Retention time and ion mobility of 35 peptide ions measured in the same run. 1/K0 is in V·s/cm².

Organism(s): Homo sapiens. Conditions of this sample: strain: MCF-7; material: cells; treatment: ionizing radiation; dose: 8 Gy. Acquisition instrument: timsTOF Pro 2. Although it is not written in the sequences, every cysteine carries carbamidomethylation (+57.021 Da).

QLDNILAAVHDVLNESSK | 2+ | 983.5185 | 77.3 min | 1.254
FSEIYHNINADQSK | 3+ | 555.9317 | 16.9 min | 0.821
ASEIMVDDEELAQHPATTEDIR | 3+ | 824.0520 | 38.6 min | 1.034
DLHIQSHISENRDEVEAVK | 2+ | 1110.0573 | 19.0 min | 1.244
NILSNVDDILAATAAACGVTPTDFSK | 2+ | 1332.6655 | 84.9 min | 1.338
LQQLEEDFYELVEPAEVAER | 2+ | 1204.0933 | 79.1 min | 1.303
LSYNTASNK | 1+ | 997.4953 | 4.4 min | 1.129
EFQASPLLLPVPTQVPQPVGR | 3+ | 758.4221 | 76.4 min | 0.958
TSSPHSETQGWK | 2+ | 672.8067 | 1.7 min | 0.935
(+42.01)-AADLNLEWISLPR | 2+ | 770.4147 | 84.3 min | 1.104
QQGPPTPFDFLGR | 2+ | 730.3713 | 63.5 min | 0.992
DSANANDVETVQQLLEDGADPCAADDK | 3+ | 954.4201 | 69.9 min | 1.005
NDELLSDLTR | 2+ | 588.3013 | 40.7 min | 0.893
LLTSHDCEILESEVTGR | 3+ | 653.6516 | 41.2 min | 0.870
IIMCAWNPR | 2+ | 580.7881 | 33.2 min | 0.895
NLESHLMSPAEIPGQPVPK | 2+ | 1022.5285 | 41.2 min | 1.188
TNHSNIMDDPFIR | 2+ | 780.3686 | 34.0 min | 1.041
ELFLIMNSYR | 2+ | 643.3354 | 59.6 min | 0.949
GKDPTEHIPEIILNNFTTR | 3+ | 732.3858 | 55.8 min | 0.913
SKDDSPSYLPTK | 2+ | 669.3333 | 9.5 min | 0.955
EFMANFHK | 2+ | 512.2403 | 13.9 min | 0.848
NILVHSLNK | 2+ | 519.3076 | 10.7 min | 0.881
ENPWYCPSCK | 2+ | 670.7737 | 21.0 min | 0.944
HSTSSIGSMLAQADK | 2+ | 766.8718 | 23.3 min | 1.030
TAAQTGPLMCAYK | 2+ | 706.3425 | 22.4 min | 0.989
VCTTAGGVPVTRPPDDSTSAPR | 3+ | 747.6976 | 17.9 min | 0.906
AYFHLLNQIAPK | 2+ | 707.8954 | 42.2 min | 1.034
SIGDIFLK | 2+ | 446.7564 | 46.4 min | 0.813
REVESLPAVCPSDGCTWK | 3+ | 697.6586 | 32.3 min | 0.865
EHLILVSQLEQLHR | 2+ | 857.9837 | 43.2 min | 1.159
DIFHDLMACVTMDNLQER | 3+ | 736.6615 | 81.9 min | 0.893
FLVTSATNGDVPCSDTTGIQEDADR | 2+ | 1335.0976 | 44.2 min | 1.336
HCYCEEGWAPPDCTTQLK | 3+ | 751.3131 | 28.7 min | 0.878
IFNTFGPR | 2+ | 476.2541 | 26.1 min | 0.811
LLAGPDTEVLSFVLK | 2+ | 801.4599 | 80.0 min | 1.057